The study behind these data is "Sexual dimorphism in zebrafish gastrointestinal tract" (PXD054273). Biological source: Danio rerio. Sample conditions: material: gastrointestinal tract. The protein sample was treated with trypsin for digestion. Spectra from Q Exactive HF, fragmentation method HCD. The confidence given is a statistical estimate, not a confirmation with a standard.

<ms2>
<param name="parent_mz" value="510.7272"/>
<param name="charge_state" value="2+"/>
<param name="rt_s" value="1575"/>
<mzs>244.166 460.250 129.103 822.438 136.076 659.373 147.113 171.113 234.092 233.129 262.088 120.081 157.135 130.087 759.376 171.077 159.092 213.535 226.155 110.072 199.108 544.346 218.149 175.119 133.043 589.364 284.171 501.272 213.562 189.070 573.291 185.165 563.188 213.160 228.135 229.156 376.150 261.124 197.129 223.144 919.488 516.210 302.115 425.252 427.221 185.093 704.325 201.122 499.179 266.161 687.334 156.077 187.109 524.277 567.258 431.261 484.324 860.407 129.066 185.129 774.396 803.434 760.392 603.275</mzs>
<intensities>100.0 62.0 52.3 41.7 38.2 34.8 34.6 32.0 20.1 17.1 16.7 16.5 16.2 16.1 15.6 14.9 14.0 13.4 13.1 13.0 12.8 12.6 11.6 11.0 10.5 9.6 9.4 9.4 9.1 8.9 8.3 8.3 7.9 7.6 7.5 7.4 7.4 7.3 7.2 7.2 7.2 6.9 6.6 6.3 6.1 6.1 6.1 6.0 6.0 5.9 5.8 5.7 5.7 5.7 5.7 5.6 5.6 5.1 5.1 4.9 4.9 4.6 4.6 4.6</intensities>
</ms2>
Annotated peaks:
ion	m/z
y1 +K	147.113
y2 +P	244.166
y5 +DVD	573.291
y6 +W	759.376
y7 +T	860.407
b2 +C[Carbamidomethyl]T	262.088
b4 +WD	563.188
y1-H2O	129.103
y1-NH3	130.087
y2-H2O	226.155
a1	133.043
a2	234.092
WDVD internal	516.210
imm(W)	159.092
ID: C[Carbamidomethyl]TWDVDPK (secure)
Theoretical neutral mass: 1019.4382 Da; Precursor mass error: +1.6 ppm; Backbone bonds with an ion: 6 of 7; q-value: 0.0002; Protein match: Mucin-5B (muc2.1, A0AC58IXE6); Location: 3081-3088; Species: Danio rerio; Neutral mass: 1019.440 Da
Likely co-fragmented peptide: TPYDINVAK/2 at m/z 510.77, with b2 199.108, y2 218.149, y4 431.261, y5 544.346, y6 659.373, b6 704.325, y7 822.438, y8 919.488